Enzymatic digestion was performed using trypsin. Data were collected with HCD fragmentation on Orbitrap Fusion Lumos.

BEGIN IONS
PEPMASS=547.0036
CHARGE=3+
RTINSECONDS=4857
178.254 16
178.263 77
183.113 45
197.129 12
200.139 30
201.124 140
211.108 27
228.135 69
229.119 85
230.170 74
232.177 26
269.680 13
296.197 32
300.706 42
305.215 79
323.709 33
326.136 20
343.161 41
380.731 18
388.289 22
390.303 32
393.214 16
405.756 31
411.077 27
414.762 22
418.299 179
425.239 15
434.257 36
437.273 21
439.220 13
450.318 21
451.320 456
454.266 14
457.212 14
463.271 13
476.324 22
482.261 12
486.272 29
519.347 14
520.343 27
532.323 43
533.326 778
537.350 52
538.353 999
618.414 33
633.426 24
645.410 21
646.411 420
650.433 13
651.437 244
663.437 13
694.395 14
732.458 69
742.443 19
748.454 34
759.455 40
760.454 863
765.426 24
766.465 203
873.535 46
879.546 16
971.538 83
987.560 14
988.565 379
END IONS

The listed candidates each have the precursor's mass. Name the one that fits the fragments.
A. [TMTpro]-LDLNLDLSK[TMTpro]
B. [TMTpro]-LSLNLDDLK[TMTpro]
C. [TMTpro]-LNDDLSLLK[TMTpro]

Option A: [TMTpro]-LDLNLDLSK[TMTpro].

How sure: firm, 99%
Fragment ions: y2 (538.353); b4 (760.454); b2 (533.326); y1 (451.320); b3 (646.411); b6 (988.565); y3 (651.437); y4 (766.465); b1 (418.299); int LS (201.124); int DL (229.119); b6-17 (971.538); intact tag (305.215); a4 (732.458); int LN (228.135); b5 (873.535); int LS-18 (183.113); int DLN (343.161); y4-18 (748.454); a3 (618.414); a1 (390.303); int LN-28 (200.139); y2-18 (520.343); y3-18 (633.426); b4-18 (742.443); y5 (879.546); y2^2 (269.680)